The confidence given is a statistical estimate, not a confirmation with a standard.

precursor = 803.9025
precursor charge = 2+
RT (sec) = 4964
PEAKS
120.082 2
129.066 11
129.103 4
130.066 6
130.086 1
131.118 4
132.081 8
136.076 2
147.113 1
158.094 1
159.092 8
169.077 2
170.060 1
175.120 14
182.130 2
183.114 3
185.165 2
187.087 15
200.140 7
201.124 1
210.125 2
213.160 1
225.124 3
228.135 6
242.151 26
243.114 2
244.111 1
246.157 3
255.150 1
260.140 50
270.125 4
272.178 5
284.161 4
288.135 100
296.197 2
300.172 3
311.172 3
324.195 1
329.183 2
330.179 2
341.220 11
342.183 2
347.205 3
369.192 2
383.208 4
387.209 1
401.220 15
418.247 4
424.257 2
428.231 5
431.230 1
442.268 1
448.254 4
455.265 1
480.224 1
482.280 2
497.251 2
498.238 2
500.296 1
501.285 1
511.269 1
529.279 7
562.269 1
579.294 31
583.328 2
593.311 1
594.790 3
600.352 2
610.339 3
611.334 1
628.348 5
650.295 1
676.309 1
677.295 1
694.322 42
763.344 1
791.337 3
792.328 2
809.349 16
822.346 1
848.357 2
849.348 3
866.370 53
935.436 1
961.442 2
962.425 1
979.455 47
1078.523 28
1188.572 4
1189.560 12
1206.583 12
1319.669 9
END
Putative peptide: TWIQVIGN[Deamidated]DMTTAR [99%]
Modified residues: deamidation on N8 | Chemical formula: C69H111N19O23S | Calculated mass: 1605.7821 Da | Explained intensity: 83% | Observed mass: 1605.790 Da
Annotation: b(2) 288.135 | y(8) 866.370 | a(2) 260.140 | y(9) 979.455 | y(6) 694.322 | y(5) 579.294 | y(10) 1078.523 | internal-IQ 242.151 | y(7) 809.349 | b(3) 401.220 | y(1) 175.120 | y(11) 1206.583 | y(11)-NH3 1189.560 | internal-IQV 341.220 | y(12) 1319.669 | immonium W 159.092 | b(4) 529.279 | internal-QV-CO 200.140 | internal-QV 228.135 | internal-WI-CO 272.178 | b(5) 628.348 | internal-WIQ 428.231 | y(11)-H2O 1188.572 | b(3)-H2O 383.208 | y(4) 448.254 | b(2)-H2O 270.125 | y(2) 246.157 | y(8)-NH3 849.348 | b(5)-H2O 610.339 | y(3) 347.205 | y(7)-H2O 791.337 | internal-WI 300.172 | y(11)-H2O++ 594.790 | y(7)-NH3 792.328 | y(3)-NH3 330.179 | y(8)-H2O 848.357 | y(9)-H2O 961.442 | internal-VI-CO 185.165 | a(5) 600.352 | b(4)-H2O 511.269 | y(6)-NH3 677.295 | y(1)-NH3 158.094 | y(9)-NH3 962.425 | y(6)-H2O 676.309 | y(5)-NH3 562.269 | a(4) 501.285 | internal-VI 213.160 | y(4)-NH3 431.230

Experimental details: Species listed for the study: Candidatus Kuenenia stuttgartensis and Candidatus Brocadia sapporoensis. Conditions of this sample: material: enrichment culture biomass. Protease used: trypsin. Fragmentation was carried out by HCD, with Q Exactive as the instrument.